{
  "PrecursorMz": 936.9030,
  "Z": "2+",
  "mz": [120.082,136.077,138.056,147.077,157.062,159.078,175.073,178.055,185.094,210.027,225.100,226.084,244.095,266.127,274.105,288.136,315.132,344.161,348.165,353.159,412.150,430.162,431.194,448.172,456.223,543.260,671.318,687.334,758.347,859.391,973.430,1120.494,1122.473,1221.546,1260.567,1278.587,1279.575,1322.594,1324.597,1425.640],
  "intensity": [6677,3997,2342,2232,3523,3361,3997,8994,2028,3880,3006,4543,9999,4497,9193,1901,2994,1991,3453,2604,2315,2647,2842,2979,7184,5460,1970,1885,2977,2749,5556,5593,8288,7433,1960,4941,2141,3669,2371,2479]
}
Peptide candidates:
  SSSADFGTFNTSQSHQTA (confidence 99%)
Modified residues: none
Calculated mass: 1871.7922 Da
Cleavages seen: 11 of 17
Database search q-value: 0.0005
From protein: Arf-GAP domain and FG repeat-containing protein 1 (AGFG1, P52594)
Position in protein: 291-308
Protein's organism: Homo sapiens
Precursor neutral mass: 1871.791 Da
Peptide ends: one end was not made by the enzyme
Stretches of unproven order: S3-D5, H15-A18
Fragment ions: 456.223 [y4] | 543.260 [y5] | 671.318 [y6] | 758.347 [y7] | 859.391 [y8] | 973.430 [y9] | 1120.494 [y10] | 1221.546 [y11] | 1278.587 [y12] | 1425.640 [y13] | 175.073 [b2] | 448.172 [b5] | 1260.567 [y12-H2O] | 157.062 [b2-H2O] | 244.095 [b3-H2O] | 315.132 [b4-H2O] | 430.162 [b5-H2O] | 147.077 [a2] | 159.078 [internal SA] | 225.100 [internal SH] | 266.127 [internal HQ] | 274.105 [internal SAD] | 353.159 [internal QSH] | 431.194 [internal NTSQ] | 120.082 [imm F]

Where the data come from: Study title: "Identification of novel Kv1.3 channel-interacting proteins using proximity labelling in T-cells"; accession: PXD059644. Source species: Homo sapiens. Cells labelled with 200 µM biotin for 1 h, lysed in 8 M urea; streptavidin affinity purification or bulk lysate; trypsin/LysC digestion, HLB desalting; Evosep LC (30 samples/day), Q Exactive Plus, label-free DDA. Sample details: strain: Jurkat clone E6-1; material: cells; medium: RPMI-1640 with 10% FBS. The peptides come from proteins digested with trypsin. Charge deconvolution was applied to those fragments whose charge was readable.